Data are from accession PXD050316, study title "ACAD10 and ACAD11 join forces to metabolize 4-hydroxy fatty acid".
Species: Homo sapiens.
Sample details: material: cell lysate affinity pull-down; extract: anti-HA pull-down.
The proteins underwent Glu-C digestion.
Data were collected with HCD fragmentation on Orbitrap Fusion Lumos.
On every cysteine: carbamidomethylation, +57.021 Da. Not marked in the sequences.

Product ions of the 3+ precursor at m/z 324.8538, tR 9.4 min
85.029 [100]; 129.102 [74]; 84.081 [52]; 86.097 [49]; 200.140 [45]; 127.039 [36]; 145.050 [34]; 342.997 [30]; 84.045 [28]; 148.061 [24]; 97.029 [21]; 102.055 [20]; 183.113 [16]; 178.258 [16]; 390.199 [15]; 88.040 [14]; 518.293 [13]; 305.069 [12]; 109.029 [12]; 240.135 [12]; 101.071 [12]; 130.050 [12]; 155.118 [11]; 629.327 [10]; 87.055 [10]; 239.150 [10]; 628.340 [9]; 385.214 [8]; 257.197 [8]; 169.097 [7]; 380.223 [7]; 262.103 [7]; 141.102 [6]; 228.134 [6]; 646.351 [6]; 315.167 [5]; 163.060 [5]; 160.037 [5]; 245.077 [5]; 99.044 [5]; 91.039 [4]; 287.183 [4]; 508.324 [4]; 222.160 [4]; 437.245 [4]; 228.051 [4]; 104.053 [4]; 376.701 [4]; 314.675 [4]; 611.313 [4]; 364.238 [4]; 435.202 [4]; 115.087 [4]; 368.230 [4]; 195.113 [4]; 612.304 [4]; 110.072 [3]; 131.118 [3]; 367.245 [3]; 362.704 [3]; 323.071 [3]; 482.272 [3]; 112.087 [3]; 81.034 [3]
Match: VNLQKKNE, 99%
Modifications: none; Formula: C41H73N13O14; Calculated monoisotopic mass: 971.5400 Da; Share of listed intensity explained: 34%; Cleavages seen: 7 of 7; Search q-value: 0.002; Source protein: U3 small nucleolar RNA-associated protein NOL7 (NOL7, Q9UMY1); Precursor neutral mass: 971.540 Da; Residues whose order the peaks leave open: none
Assigned peaks: 148.061 y1 +E, 262.103 y2 +N, 390.199 y3 +K, 518.293 y4 +K, 646.351 y5 +Q, 380.223 y6++ +L, 437.245 y7++ +N, 130.050 y1-H2O, 245.077 y2-NH3, 628.340 y5-H2O, 629.327 y5-NH3, 314.675 y5-H2O++, 315.167 y5-NH3++, 84.045 imm. E-H2O, 84.081 imm. K-NH3, 86.097 imm. L/I, 87.055 imm. N, 101.071 imm. Q, 102.055 imm. E